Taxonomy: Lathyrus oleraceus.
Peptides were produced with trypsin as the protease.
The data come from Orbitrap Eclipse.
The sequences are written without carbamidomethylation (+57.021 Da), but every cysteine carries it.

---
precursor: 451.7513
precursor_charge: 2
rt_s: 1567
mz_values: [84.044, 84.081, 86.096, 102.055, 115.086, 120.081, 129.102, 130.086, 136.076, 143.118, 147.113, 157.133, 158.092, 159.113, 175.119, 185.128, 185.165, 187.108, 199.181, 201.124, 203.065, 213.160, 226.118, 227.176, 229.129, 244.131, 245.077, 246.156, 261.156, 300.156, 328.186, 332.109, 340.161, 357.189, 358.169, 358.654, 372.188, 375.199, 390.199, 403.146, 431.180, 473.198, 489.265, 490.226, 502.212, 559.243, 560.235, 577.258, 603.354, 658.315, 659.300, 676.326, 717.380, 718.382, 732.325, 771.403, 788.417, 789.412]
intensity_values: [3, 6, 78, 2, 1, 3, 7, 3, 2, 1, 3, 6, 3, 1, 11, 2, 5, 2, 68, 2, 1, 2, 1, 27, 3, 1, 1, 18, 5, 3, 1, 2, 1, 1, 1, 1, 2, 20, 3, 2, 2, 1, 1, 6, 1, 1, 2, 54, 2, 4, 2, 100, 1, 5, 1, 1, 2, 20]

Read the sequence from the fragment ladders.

At charge 2+, a precursor m/z of 451.7513 gives a neutral mass of 901.488 Da.

y series from the C-terminal end, starting value H2O + H+ (19.018):
y1 175.119: +156.101 = R
y2 246.156: +71.037 = A
y3 375.199: +129.043 = E
y4 490.226: +115.027 = D
y5 577.258: +87.032 = S
y6 676.326: +99.068 = V
y7 789.412: +113.086 = L/I
From the last y ion up to MH+: 113.08 = L/I

LLVSDEAR matches; calculated mass 901.487 Da. The steps do not tell L from I, so the letters chosen there are not shown by the ladders.

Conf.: 0.99
Peak annotations:
y1 175.119
y2 246.156
y3 375.199
y4 490.226
y5 577.258
y6 676.326
y7 789.412
b2 227.176
y1-NH3 158.092
y2-NH3 229.129
y3-H2O 357.189
y3-NH3 358.169
y4-NH3 473.198
y5-H2O 559.243
y5-NH3 560.235
y6-H2O 658.315
y6-NH3 659.300
y7-H2O 771.403
a2 199.181
int VS-CO 159.113
int LV-CO 185.165
int VS 187.108
int SD 203.065
int LV 213.160
int DE 245.077
int SDE 332.109
int SDEA 403.146
int VSDE 431.180
imm(E-H2O) 84.044
imm(L/I) 86.096
imm(E) 102.055
Looks chimeric with: IADLVENK, charge 2, m/z 451.25; its peaks: y1 147.113, b2 185.128, y2 261.156, b3 300.156, y3 390.199, y4 489.265, y6 717.380, y7 788.417